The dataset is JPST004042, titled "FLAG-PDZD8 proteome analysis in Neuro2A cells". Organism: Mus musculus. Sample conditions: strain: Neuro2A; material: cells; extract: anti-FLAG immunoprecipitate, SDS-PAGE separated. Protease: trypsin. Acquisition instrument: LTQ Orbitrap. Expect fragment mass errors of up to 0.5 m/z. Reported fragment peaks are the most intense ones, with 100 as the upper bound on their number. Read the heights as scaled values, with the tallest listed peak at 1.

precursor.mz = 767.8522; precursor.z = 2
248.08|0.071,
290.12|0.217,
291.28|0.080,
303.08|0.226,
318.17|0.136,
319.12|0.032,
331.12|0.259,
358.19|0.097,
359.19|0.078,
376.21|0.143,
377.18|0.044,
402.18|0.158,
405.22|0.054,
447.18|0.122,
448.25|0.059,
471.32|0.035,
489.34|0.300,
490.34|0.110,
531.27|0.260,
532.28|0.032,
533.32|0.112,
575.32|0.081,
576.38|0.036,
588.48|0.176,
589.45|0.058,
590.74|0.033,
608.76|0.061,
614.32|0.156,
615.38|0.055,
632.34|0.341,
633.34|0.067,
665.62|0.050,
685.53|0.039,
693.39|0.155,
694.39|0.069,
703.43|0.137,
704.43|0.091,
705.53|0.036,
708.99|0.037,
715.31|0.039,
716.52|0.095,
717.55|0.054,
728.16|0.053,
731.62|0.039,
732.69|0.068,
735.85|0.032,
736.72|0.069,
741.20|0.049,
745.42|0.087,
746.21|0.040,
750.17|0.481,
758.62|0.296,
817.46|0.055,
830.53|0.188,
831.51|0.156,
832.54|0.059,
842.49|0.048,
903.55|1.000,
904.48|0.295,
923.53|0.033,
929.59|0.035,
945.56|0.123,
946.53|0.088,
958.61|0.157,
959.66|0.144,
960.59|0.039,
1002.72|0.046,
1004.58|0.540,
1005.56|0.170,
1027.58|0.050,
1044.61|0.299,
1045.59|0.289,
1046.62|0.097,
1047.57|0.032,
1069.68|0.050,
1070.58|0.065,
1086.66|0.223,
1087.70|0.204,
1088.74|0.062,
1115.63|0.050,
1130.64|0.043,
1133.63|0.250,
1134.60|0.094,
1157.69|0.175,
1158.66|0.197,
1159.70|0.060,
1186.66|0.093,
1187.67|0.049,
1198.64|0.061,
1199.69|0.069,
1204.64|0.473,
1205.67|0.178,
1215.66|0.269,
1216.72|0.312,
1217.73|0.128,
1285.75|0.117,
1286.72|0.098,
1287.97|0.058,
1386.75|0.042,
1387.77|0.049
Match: (+57.02)-C(+57.02)LAETPLC(+57.02)GATER - medium, 70% or something unlisted - very low, 30%
Observed mass: 1533.690 Da
Labelled peaks: 903.55 -> y8; 1004.58 -> y9; 1204.64 -> y11; 632.34 -> b5; 904.48 -> y8 iso1; 531.27 -> b4; 331.12 -> b2; 1133.63 -> y10; 303.08 -> a2; 1205.67 -> y11 iso1; 1005.56 -> y9 iso1; 402.18 -> b3; 614.32 -> b5-H2O; 693.39 -> y6; 533.32 -> y5; 1134.60 -> y10 iso1; 1186.66 -> y11-H2O; 694.39 -> y6 iso1; 633.34 -> b5 iso1; 615.38 -> b5-H2O iso1; 405.22 -> y3; 1115.63 -> y10-H2O; 842.49 -> b7; 1130.64 -> b10; 532.28 -> b4 iso1